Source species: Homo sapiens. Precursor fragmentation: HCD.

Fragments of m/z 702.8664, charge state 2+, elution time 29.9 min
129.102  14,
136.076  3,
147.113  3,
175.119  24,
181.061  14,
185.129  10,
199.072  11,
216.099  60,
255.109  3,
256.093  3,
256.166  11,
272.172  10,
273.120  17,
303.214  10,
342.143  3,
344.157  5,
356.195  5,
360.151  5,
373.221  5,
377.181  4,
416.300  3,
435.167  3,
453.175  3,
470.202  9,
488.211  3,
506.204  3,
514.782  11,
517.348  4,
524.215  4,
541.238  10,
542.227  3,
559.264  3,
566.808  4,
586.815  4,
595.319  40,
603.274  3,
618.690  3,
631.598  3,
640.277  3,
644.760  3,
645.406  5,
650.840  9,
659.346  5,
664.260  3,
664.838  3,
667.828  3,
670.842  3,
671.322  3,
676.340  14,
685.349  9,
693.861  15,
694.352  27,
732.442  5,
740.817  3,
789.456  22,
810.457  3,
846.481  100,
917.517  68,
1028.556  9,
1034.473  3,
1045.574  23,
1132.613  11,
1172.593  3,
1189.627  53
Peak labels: 175.12 (y1 +R), 303.21 (y2 +K), 416.30 (y3 +L), 517.35 (y4 +T), 645.41 (y5 +Q), 732.44 (y6 +S), 789.46 (y7 +G), 846.48 (y8 +G), 917.52 (y9 +A), 1045.57 (y10 +Q), 1132.61 (y11 +S), 566.81 (y11^2), 1189.63 (y12 +G), 595.32 (y12^2), 659.35 (y13^2 +Q), 216.10 (b2 +SQ), 273.12 (b3 +G), 360.15 (b4 +S), 488.21 (b5 +Q), 1028.56 (y10-17), 514.78 (y10-17^2), 1172.59 (y12-17), 586.82 (y12-17^2), 650.84 (y13-17^2), 199.07 (b2-17), 255.11 (b3-18), 256.09 (b3-17), 342.14 (b4-18), 470.20 (b5-18), 541.24 (b6-18), 542.23 (b6-17), 693.86 (p-18^2), 694.35 (p-17^2), 344.16 (int(GSQA))
Proposed peptides:
- SQGSQAGGSQTLKR: 99%
Formula: C55H97N21O22
Explained intensity: 79%
From protein: Septin-6 (SEPTIN6, Q14141)
Residues: 408-421
Species: Homo sapiens
Precursor neutral mass: 1403.718 Da